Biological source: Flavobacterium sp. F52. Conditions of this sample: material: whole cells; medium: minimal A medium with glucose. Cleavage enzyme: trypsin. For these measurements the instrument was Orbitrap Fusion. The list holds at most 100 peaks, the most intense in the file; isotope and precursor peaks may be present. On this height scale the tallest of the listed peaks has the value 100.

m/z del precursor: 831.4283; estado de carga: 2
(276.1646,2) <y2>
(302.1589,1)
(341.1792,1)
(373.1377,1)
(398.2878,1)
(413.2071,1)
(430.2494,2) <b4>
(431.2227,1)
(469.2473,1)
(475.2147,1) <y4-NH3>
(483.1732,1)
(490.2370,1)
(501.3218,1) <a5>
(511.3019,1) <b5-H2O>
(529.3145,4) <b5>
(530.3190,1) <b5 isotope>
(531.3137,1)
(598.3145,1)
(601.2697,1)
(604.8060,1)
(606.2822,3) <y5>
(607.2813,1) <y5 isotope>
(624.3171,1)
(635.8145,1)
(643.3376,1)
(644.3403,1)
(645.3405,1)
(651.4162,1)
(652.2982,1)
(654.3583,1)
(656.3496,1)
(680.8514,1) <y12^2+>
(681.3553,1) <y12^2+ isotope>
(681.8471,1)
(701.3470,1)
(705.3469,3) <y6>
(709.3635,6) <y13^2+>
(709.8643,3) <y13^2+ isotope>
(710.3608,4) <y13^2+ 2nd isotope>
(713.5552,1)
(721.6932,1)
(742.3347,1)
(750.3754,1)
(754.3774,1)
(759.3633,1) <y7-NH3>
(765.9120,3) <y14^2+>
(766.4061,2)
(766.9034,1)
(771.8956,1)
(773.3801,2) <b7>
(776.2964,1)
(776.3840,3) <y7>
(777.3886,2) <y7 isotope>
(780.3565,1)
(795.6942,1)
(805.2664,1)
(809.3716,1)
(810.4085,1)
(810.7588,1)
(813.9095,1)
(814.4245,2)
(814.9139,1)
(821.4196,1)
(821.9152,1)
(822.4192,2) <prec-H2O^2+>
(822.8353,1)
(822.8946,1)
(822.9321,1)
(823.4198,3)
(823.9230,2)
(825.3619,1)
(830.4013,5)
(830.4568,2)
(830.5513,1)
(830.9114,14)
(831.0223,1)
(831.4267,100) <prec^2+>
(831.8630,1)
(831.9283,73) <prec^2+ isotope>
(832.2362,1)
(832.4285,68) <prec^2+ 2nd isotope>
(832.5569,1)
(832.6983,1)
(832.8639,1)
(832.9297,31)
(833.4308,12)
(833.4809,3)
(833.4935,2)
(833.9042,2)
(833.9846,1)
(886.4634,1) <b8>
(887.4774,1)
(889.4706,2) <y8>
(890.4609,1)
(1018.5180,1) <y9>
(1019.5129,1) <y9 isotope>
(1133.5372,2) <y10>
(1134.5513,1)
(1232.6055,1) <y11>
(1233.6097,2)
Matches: {"MLGKVDELAVNTDTR": 0.99}
PTMs: none | Chemical formula: C69H120N20O25S | Monoisotopic mass: 1660.8454 Da | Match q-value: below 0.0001 | Protein: Transcription termination/antitermination protein NusG (nusG, A0A1G5K6W0) | Protein positions: 112-126 | Precursor neutral mass: 1660.842 Da